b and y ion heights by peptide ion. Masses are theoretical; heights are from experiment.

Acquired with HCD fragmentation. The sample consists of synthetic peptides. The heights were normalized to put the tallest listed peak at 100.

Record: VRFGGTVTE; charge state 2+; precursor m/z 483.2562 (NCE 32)
148.0604 ... 78 [y1+]
249.1081 ... 100 [y2+]
256.1768 ... 7 [b2+]
309.6715 ... 2 [b6++]
359.2057 ... 1 [b7++]
403.2452 ... 1 [b3+]
409.7296 ... 18 [b8++]
460.2667 ... 2 [b4+]
517.2881 ... 8 [b5+]
618.3358 ... 73 [b6+]
717.4042 ... 87 [b7+]
818.4519 ... 24 [b8+]

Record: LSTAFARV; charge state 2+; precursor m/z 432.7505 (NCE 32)
118.0863 ... 35 [y1+]
201.1234 ... 20 [b2+]
274.1874 ... 6 [y2+]
282.1686 ... 4 [y5++]
345.2245 ... 25 [y3+]
492.2929 ... 82 [y4+]
563.3300 ... 89 [y5+]
664.3777 ... 93 [y6+]
751.4097 ... 100 [y7+]

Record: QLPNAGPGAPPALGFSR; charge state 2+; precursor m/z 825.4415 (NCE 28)
242.1499 ... 6 [b2+]
262.1510 ... 2 [y2+]
339.2027 ... 1 [b3+]
422.7374 ... 3 [y8++]
466.2408 ... 5 [y4+]
524.2827 ... 4 [b5+]
535.2931 ... 4 [y11++]
563.8038 ... 2 [y12++]
579.3250 ... 2 [y5+]
581.3042 ... 4 [b6+]
704.8702 ... 100 [y15++]
747.4148 ... 3 [y7+]
761.4122 ... 5 [y16++]
806.4155 ... 6 [b9+]
844.4676 ... 61 [y8+]
915.5047 ... 4 [y9+]
972.5261 ... 2 [y10+]
1069.5789 ... 25 [y11+]
1126.6003 ... 23 [y12+]
1197.6375 ... 7 [y13+]
1311.6804 ... 2 [y14+]
1408.7332 ... 11 [y15+]

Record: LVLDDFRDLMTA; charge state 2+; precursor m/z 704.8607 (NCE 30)
191.1026 ... 55 [y2+]
213.1598 ... 86 [b2+]
322.1431 ... 5 [y3+]
326.2438 ... 3 [b3+]
487.7507 ... 4 [b8++]
544.2928 ... 4 [b9++]
648.3187 ... 3 [y11++]
706.3552 ... 6 [y6+]
853.4236 ... 27 [y7+]
968.4506 ... 16 [y8+]
974.4942 ... 16 [b8+]
1083.4775 ... 45 [y9+]
1087.5782 ... 26 [b9+]
1196.5616 ... 100 [y10+]
1218.6188 ... 38 [b10+]
1295.6300 ... 7 [y11+]

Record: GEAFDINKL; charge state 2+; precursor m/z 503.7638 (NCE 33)
132.1019 ... 7 [y1+]
187.0713 ... 100 [b2+]
258.1085 ... 29 [b3+]
260.1969 ... 24 [y2+]
374.2398 ... 28 [y3+]
487.3239 ... 14 [y4+]
602.3508 ... 36 [y5+]
749.4192 ... 24 [y6+]
820.4564 ... 27 [y7+]

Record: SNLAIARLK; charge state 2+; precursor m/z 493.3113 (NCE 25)
147.1128 ... 5 [y1+]
202.0822 ... 82 [b2+]
260.1969 ... 4 [y2+]
300.7132 ... 1 [y5++]
315.1663 ... 49 [b3+]
336.2318 ... 2 [y6++]
363.7165 ... 2 [b7++]
386.2034 ... 33 [b4+]
392.7738 ... 36 [y7++]
416.2980 ... 7 [y3+]
449.7953 ... 11 [y8++]
487.3351 ... 51 [y4+]
499.2875 ... 7 [b5+]
570.3246 ... 1 [b6+]
600.4191 ... 72 [y5+]
671.4563 ... 100 [y6+]
726.4257 ... 5 [b7+]
784.5403 ... 34 [y7+]
839.5098 ... 9 [b8+]